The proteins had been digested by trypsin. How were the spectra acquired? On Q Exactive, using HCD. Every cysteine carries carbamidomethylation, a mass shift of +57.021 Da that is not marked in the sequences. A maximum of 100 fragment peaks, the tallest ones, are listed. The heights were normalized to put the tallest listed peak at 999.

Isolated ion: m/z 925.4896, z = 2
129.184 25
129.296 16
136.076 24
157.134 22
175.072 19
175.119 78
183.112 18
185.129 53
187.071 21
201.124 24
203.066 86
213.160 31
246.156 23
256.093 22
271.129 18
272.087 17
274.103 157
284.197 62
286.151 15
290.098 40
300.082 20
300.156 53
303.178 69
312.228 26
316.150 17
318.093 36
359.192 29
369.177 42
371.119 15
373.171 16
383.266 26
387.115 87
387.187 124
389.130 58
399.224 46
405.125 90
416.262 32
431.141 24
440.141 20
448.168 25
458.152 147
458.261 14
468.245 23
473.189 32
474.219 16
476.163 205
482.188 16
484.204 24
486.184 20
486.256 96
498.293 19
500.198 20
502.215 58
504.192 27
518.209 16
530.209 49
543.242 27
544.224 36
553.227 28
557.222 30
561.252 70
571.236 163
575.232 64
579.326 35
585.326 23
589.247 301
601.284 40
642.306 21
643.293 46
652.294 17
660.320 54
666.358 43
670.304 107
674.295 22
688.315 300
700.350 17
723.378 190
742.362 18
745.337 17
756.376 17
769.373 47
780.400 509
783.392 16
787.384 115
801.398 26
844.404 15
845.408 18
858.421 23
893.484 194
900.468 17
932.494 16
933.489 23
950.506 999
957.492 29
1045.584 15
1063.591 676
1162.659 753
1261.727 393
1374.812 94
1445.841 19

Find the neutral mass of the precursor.
(m/z − 1.00728) × 2 = 1848.965 Da.

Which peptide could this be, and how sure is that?
SDSDALVVIGIGGSYLGAR (prob. 0.99)

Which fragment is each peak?
  175.119 y1 +R
  246.156 y2 +A
  303.178 y3 +G
  416.262 y4 +L
  579.326 y5 +Y
  666.358 y6 +S
  723.378 y7 +G
  780.400 y8 +G
  893.484 y9 +I
  950.506 y10 +G
  1063.591 y11 +I
  1162.659 y12 +V
  1261.727 y13 +V
  1374.812 y14 +L
  1445.841 y15 +A
  203.066 b2 +SD
  290.098 b3 +S
  405.125 b4 +D
  476.163 b5 +A
  589.247 b6 +L
  688.315 b7 +V
  787.384 b8 +V
  900.468 b9 +I
  957.492 b10 +G
  286.151 y3-NH3
  932.494 y10-H2O
  1045.584 y11-H2O
  272.087 b3-H2O
  387.115 b4-H2O
  458.152 b5-H2O
  571.236 b6-H2O
  670.304 b7-H2O
  769.373 b8-H2O
  175.072 a2
  448.168 a5
  561.252 a6
  660.320 a7
  157.134 internal AL-CO
  185.129 internal AL
  187.071 internal DA
  213.160 internal LV
  256.093 internal SDA-H2O
  274.103 internal SDA
  284.197 internal ALV
  300.082 internal DSD-H2O
  300.156 internal DAL
  312.228 internal LVV
  318.093 internal DSD
  383.266 internal ALVV
  387.187 internal SDAL
  389.130 internal DSDA
  399.224 internal DALV
  136.076 Y immonium

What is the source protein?
Glucose-6-phosphate isomerase (pgi, A3DBX9, Acetivibrio thermocellus), residues 71 to 89.